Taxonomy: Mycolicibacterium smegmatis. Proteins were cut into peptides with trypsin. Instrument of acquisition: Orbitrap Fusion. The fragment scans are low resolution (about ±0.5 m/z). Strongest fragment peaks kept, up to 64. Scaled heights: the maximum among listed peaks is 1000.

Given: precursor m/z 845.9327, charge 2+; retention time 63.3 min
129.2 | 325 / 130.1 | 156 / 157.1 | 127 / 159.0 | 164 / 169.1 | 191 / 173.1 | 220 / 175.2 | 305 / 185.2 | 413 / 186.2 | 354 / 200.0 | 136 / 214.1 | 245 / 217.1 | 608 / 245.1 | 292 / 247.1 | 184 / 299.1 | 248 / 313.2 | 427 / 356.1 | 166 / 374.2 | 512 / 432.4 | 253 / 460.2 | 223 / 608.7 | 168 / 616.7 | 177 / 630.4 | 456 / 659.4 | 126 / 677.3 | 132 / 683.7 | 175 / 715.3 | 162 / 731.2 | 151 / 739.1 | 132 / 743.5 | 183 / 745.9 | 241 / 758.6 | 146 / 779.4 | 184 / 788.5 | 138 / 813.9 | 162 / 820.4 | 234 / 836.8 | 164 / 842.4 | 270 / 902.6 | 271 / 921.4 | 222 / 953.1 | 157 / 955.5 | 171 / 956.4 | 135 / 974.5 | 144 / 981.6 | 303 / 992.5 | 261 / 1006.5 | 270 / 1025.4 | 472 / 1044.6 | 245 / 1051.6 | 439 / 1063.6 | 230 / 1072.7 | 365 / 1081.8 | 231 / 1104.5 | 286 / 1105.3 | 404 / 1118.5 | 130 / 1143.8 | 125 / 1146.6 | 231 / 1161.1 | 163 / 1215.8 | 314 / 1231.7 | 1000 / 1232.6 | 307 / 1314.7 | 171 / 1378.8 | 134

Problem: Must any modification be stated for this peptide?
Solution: Yes, the peptide is modified: oxidation on M4.

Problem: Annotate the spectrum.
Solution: 175.2: y1 +R | 820.4: y7 | 921.4: y8 +T | 992.5: y9 +A | 1063.6: y10 +A | 1231.7: y12 +PA | 1378.8: y13 +M[+15.9949] | 214.1: b2 +NV | 313.2: b3 +V | 460.2: b4 +M[+15.9949] | 1146.6: b12 | 157.1: y1-H2O | 974.5: y9-H2O | 836.8: prec-H2O^2+ | 1232.6: y12 M+1

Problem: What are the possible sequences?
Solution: NVVM[+15.9949]PAAATGFAEQLR, very high

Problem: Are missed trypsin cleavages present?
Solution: No site was missed.